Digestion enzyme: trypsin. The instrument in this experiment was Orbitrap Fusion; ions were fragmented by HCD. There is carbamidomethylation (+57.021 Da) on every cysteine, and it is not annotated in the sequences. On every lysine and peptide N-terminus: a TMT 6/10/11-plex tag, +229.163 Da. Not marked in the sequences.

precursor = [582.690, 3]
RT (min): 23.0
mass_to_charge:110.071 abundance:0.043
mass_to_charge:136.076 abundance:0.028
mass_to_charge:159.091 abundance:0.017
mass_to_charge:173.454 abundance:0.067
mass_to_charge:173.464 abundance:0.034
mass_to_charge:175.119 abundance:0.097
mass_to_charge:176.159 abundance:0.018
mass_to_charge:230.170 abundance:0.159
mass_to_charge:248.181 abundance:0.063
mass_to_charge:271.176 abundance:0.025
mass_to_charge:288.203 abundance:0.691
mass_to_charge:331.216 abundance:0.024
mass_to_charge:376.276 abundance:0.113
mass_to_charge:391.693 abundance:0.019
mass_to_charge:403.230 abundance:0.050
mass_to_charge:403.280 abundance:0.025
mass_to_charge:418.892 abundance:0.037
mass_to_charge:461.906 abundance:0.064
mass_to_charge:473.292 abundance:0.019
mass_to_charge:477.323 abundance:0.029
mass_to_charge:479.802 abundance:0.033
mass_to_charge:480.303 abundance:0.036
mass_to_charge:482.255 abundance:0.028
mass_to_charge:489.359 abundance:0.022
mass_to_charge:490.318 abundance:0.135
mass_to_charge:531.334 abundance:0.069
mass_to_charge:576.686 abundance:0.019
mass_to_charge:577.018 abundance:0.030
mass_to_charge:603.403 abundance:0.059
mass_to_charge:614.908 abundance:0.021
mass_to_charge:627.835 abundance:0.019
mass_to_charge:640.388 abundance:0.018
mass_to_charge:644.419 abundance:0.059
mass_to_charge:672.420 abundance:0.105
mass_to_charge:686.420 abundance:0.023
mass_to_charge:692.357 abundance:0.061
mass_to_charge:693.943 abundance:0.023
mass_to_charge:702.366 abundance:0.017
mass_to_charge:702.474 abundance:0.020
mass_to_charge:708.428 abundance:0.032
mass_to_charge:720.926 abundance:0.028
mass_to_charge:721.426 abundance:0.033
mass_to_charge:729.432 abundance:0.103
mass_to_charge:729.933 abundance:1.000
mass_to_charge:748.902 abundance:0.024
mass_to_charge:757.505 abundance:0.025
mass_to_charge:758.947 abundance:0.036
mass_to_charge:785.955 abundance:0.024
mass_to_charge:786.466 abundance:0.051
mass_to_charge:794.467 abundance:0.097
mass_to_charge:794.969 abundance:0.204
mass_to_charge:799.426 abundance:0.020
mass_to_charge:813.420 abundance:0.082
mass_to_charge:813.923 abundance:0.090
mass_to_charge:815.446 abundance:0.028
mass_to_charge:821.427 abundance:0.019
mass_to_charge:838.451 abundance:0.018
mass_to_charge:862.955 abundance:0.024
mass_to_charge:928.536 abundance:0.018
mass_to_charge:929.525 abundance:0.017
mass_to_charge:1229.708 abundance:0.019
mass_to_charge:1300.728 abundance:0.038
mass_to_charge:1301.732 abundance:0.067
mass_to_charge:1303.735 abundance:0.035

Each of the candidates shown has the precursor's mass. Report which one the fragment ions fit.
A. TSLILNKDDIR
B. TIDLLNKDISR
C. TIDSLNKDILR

A, peptide TSLILNKDDIR. Matches among the b and y ions: 11 for A, 6 for B and 6 for C.

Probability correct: 0.99
Fragment ions: y1 (175.119), whole tag (230.170), y2-NH3 (271.176), y2 (288.203), b1 (331.216), y3 (403.230), int(KD) (473.292), b3 (531.334), prec-H2O+++ (576.686), prec-NH3+++ (577.018), b7++ (614.908), b4 (644.419), b8++ (672.420), int(NKDD) (702.366), y10++ (708.428), b9-H2O++ (720.926), b9-NH3++ (721.426), b9++ (729.933), b5 (757.505)